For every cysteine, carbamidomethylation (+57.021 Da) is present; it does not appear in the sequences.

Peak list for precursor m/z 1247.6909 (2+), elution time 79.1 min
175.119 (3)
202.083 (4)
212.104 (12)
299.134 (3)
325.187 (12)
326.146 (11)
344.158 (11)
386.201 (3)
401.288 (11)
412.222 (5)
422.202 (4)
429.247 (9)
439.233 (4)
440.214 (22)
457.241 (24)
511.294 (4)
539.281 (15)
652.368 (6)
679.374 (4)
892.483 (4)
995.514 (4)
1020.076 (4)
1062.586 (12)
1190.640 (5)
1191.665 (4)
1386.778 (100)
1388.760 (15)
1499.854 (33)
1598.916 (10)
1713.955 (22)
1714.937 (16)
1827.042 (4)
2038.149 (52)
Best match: AASNIPNIDVLPVQGINVYDILR, 0.99
Mods: none; Formula: C112H184N30O34; Intensity explained: 89%; Source protein: Large ribosomal subunit protein uL4 (rplD, Q57CQ9); Protein positions: 165-187; Order not fixed by the main ion series: A1-N4, P6-N7, P12-V13, G15-I16, N17-V18, Y19-D20
Peak assignments: 1386.778 (y12) | 2038.149 (y18) | 1499.854 (y13) | 457.241 (b5) | 440.214 (b5-NH3) | 1713.955 (y15) | 539.281 (int PNIDV) | 1062.586 (y9) | 212.104 (b3-H2O) | 325.187 (int NIP) | 401.288 (y3) | 326.146 (b4-H2O) | 344.158 (b4) | 1598.916 (y14) | 429.247 (a5) | 652.368 (int PNIDVL) | 412.222 (int SNIP) | 1190.640 (y10) | 1827.042 (y16) | 679.374 (y5) | 995.514 (b10) | 202.083 (int SN) | 892.483 (y7) | 439.233 (b5-H2O) | 175.119 (y1) | 386.201 (int ASNI)

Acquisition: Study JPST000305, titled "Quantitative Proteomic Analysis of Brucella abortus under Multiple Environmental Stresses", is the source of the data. Sample organism: Brucella abortus. The sample: strain: 104-M; material: cells. Protein digestion was performed with trypsin. Instrument = Q Exactive.